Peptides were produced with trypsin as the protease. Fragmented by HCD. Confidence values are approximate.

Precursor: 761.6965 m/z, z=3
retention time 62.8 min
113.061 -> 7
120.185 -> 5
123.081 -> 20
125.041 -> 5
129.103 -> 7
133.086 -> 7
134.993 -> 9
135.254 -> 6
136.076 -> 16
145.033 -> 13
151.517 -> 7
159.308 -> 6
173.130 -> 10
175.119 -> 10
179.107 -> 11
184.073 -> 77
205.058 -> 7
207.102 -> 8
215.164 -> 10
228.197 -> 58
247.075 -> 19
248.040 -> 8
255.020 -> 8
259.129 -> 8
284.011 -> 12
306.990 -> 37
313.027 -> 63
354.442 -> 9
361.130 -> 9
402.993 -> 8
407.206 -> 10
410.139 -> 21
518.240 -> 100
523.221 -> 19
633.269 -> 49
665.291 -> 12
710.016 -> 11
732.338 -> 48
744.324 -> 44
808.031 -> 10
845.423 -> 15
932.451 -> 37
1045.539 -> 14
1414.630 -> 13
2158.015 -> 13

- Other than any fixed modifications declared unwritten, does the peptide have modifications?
  No, there is none to report.

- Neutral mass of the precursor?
  M = (m/z − 1.00728) × 3 = 2282.068 Da.

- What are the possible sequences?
  DMYLILENDMLSLVDPMDR [secure]

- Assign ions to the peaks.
  imm(Y) at 136.076 | y1 at 175.119 | b2 at 247.075 | b3 at 410.139 | y4 at 518.240 | b4 at 523.221 | y5 at 633.269 | y6 at 732.338 | y7 at 845.423 | y8 at 932.451 | y9 at 1045.539

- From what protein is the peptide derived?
  Amyloid beta precursor protein binding family B member 2 (APBB2, Q92870), residues 469 to 487.

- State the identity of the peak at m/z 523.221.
  m/z 523.221 is identified as b4, representing the first 4 residues (DMYL), charge 1+.